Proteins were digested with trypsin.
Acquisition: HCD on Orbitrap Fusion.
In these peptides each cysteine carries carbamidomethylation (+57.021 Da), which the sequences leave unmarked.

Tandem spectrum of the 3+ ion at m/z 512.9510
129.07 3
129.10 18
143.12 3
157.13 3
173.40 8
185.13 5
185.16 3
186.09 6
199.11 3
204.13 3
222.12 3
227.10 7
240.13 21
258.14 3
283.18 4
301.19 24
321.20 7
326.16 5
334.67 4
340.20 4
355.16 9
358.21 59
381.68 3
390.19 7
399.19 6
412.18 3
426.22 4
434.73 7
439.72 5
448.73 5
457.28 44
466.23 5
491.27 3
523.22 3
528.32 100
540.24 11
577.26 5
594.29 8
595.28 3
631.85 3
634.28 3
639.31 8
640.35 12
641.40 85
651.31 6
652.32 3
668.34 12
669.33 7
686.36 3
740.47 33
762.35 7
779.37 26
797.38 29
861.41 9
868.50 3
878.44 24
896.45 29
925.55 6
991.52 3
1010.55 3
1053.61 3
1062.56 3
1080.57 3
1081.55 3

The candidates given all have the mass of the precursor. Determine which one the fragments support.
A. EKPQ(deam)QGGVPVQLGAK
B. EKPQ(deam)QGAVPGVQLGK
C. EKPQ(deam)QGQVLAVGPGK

The answer is C, EKPQ(deam)QGQVLAVGPGK. The b and y ions that match come to 6 for A, 7 for B and 18 for C.

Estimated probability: 90%
Runners-up: EKPQQ(deam)GQVLAVGPGK 5%
Peak identities (first sequence): 204.13 -> y2 +GK | 301.19 -> y3 +P | 358.21 -> y4 +G | 457.28 -> y5 +V | 528.32 -> y6 +A | 641.40 -> y7 +L | 321.20 -> y7²⁺ | 740.47 -> y8 +V | 925.55 -> y10 +GQ | 1053.61 -> y11 +Q | 640.35 -> y13²⁺ +PQ(deam) | 258.14 -> b2 +EK | 669.33 -> b6 | 797.38 -> b7 +Q | 399.19 -> b7²⁺ | 896.45 -> b8 +V | 448.73 -> b8²⁺ | 1080.57 -> b10 +LA | 129.10 -> y1-H2O | 283.18 -> y3-H2O | 340.20 -> y4-H2O | 631.85 -> y13-NH3²⁺ | 240.13 -> b2-H2O | 466.23 -> b4-H2O | 594.29 -> b5-H2O | 651.31 -> b6-H2O | 326.16 -> b6-H2O²⁺ | 779.37 -> b7-H2O | 390.19 -> b7-H2O²⁺ | 878.44 -> b8-H2O | 439.72 -> b8-H2O²⁺ | 991.52 -> b9-H2O | 1062.56 -> b10-H2O | 157.13 -> LA-CO internal | 185.13 -> LA internal | 186.09 -> QG internal | 199.11 -> PQ(deam)-CO internal | 227.10 -> PQ(deam) internal | 355.16 -> PQ(deam)Q internal | 412.18 -> PQ(deam)QG internal | 540.24 -> PQ(deam)QGQ internal | 639.31 -> PQ(deam)QGQV internal